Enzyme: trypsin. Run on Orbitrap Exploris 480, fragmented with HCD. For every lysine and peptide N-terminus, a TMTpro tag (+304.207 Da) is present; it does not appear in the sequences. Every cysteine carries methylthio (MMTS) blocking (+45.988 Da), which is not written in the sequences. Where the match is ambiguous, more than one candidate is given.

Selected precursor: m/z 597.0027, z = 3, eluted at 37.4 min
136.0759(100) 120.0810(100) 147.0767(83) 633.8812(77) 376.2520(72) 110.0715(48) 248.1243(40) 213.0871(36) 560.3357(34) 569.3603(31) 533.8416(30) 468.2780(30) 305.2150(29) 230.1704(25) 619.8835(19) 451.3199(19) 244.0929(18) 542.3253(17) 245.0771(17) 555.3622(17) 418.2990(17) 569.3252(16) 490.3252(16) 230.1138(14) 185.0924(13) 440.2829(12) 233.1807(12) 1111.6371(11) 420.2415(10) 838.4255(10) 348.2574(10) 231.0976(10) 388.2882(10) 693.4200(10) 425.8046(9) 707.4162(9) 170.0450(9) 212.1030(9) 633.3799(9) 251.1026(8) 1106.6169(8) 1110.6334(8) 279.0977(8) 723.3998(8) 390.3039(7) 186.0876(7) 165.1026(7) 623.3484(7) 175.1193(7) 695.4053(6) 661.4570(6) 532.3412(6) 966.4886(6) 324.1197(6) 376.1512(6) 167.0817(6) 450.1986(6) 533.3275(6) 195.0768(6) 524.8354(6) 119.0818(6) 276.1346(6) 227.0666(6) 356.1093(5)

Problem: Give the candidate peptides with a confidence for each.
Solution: LKESAEFQTQ
Assignment confidence: 99%

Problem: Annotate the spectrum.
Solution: {"y1+": 147.08, "y2+": 248.12, "b1+": 418.30, "b2++": 425.80, "b3++": 490.33, "b4++": 533.84, "b5++": 569.36, "b6++": 633.88, "b7++": 707.42, "y2-H2O+": 230.11, "y2-NH3+": 231.10, "b4-H2O++": 524.84, "a1+": 390.30, "imm F": 120.08, "whole tag": 305.22}

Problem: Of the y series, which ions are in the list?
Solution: y1 and y2.